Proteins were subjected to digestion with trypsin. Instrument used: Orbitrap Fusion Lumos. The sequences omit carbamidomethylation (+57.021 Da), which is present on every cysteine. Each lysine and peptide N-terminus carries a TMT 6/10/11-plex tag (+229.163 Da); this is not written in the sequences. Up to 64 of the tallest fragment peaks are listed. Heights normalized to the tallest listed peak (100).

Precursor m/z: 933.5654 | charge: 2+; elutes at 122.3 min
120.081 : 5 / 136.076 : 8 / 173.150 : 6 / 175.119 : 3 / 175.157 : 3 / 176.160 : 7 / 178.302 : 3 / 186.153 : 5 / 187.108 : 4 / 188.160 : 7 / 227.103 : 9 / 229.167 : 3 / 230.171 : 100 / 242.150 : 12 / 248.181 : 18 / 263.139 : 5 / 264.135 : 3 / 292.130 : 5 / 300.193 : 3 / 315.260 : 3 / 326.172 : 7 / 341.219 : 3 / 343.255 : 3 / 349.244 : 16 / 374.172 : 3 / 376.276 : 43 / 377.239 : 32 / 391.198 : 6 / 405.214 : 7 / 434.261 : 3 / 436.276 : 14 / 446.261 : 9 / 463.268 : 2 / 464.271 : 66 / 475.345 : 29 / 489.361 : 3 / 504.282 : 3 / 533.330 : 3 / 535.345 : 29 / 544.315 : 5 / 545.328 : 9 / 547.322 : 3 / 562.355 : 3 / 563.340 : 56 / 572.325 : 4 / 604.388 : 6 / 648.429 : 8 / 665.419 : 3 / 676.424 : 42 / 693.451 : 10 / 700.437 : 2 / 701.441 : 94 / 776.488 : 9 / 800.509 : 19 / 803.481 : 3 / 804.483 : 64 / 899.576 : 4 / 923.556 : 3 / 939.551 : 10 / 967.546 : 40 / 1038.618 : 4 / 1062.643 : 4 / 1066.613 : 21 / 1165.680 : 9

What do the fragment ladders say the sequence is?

For the precursor at m/z 933.5654 in charge state 2+, the neutral mass is 1865.116 Da.

The y ladder begins at 19.018 (water plus a proton) and is read from the C-terminus:
y1 376.276: +357.258 = K(+229.16)
y2 475.345: +99.069 = V
y3 604.388: +129.043 = E
y4 701.441: +97.053 = P
y5 800.509: +99.068 = V
y6 899.576: +99.067 = V
y7 1062.643: +163.067 = Y
From the last y ion to the intact peptide (MH+): 803.48 = a gap that this step does not resolve

The b series goes from the N-terminus, and its starting value is a proton (1.007):
b1 377.239: +376.232 = F with the terminal +229.16
b2 464.271: +87.032 = S
b3 563.340: +99.069 = V
b4 676.424: +113.084 = L/I
b5 804.483: +128.059 = Q
b6 967.546: +163.063 = Y
b7 1066.613: +99.067 = V
b8 1165.680: +99.067 = V

Match: FSVLQYVVPEVK, calculated mass 1865.107 Da. The mass differences alone cannot distinguish L from I.

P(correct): 0.99
Peak annotations: 230.171 [tag ion], 701.441 [y4], 464.271 [b2], 804.483 [b5], 563.340 [b3], 376.276 [y1], 676.424 [b4], 967.546 [b6], 377.239 [b1], 475.345 [y2], 535.345 [a3], 1066.613 [b7], 800.509 [y5], 349.244 [a1], 436.276 [a2], 242.150 [internal LQ], 939.551 [a6], 776.488 [a5], 227.103 [internal PE], 446.261 [b2-H2O], 1165.680 [b8], 545.328 [b3-H2O], 136.076 [imm. Y], 648.429 [a4], 326.172 [internal VPE], 405.214 [internal LQY], 604.388 [y3], 391.198 [internal QYV], 120.081 [imm. F], 292.130 [internal QY], 263.139 [internal YV], 899.576 [y6], 1038.618 [a7], 187.108 [internal SV], 1062.643 [y7], 504.282 [internal VLQY], 264.135 [internal QY-CO], 300.193 [internal SVL], 341.219 [internal VLQ]